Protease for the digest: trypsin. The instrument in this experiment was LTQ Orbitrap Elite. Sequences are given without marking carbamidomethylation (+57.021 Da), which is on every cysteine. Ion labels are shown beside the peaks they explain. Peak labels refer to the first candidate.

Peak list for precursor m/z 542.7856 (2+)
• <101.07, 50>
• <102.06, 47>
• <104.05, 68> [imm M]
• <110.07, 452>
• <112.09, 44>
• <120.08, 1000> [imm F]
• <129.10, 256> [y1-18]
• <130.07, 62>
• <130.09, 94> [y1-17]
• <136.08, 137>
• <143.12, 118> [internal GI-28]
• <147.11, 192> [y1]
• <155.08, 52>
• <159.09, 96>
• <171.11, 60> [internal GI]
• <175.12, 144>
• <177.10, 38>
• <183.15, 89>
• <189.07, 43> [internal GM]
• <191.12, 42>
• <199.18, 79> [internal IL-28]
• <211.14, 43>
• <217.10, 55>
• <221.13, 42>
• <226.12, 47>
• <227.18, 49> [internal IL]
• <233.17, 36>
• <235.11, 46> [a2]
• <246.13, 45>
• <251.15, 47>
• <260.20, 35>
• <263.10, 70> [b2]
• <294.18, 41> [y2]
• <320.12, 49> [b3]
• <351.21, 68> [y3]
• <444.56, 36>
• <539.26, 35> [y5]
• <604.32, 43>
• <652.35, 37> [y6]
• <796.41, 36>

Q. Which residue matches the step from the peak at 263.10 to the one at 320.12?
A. A gap of 57.02 fits glycine (G), residue mass 57.02.

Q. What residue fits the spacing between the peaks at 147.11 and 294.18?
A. Here the gap is 147.07, a match for phenylalanine (F) with its residue mass of 147.07.

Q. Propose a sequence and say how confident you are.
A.
1. FDGILGMGFK: confident

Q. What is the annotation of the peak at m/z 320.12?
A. The annotation at m/z 320.12 is b3, which stands for the first 3 residues (FDG), charge 1+.